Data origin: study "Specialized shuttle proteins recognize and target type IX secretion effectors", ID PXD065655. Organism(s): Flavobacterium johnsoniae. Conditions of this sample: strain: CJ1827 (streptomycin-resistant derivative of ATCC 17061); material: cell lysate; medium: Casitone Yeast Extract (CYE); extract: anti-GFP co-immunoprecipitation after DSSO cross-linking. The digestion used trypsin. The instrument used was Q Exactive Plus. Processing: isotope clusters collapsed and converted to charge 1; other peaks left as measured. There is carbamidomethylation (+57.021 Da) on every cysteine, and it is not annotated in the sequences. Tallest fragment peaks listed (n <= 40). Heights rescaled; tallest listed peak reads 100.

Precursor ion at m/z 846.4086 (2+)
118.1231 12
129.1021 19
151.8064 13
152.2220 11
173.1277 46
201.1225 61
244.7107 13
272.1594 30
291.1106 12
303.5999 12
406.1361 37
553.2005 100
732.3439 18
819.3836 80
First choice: SLASDATNISENQDVK
Estimated confidence: strong, 90%
Calculated monoisotopic mass: 1690.8010 Da; Explained intensity: 55%; Bond coverage: 4 of 15; Protein's organism: Flavobacterium johnsoniae; Observed mass: 1690.803 Da; Order not fixed by the main ion series: S1-L2, S4-I9, E11-K16
Peak assignments: y1-H2O = 129.1021 | a2 = 173.1277 | b2 = 201.1225 | b3 = 272.1594 | y6 = 732.3439 | y7 = 819.3836